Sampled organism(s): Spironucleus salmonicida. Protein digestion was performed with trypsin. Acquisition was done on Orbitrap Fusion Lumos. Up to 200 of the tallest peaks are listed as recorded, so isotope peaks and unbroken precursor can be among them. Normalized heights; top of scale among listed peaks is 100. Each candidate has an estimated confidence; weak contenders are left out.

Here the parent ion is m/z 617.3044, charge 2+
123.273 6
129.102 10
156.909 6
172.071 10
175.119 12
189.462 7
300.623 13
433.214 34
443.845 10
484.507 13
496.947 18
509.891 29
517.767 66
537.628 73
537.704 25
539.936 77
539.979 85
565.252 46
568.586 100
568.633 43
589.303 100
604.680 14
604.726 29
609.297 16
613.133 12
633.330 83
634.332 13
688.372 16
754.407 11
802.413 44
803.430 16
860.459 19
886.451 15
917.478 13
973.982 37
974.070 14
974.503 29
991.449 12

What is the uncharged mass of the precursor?
Take the m/z, subtract 1.00728, multiply what remains by 2, and you get 1232.594 Da.

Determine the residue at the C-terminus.
The residue is arginine (R).

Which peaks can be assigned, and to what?
b(2) at 172.071; y(1) at 175.119; y(5) at 433.214; y(7) at 589.303; y(8) at 688.372; y(9) at 802.413

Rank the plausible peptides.
GNLM[Oxidation]NVGVGGSGR, 0.99